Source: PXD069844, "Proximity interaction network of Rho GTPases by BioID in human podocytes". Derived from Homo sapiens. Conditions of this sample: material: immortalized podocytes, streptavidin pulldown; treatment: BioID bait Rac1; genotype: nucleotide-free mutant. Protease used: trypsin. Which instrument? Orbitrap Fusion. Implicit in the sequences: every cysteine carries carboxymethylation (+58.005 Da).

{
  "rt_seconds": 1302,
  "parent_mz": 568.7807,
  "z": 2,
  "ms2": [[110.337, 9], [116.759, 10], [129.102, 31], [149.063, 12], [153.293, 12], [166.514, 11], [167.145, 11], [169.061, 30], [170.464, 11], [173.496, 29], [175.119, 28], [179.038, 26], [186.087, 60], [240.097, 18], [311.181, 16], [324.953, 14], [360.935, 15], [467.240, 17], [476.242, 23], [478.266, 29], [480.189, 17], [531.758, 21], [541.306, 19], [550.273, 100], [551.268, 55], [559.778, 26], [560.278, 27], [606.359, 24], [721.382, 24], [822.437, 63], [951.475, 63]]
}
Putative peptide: GQETDKTTTR [high, 99%]
Molecular formula: C44H77N15O20
Monoisotopic mass: 1135.5469 Da
Precursor error: -0.1 ppm
Intensity explained: 51%
Bonds covered: 6 of 9
Peptide ends: one end was not made by the enzyme
What each peak is: 169.061 b2-NH3 | 175.119 y1 | 186.087 b2 | 467.240 y8-H2O(2+) | 476.242 y8(2+) | 478.266 y4 | 531.758 y9-NH3(2+) | 559.778 precursor-H2O(2+) | 560.278 precursor-NH3(2+) | 606.359 y5 | 721.382 y6 | 822.437 y7 | 951.475 y8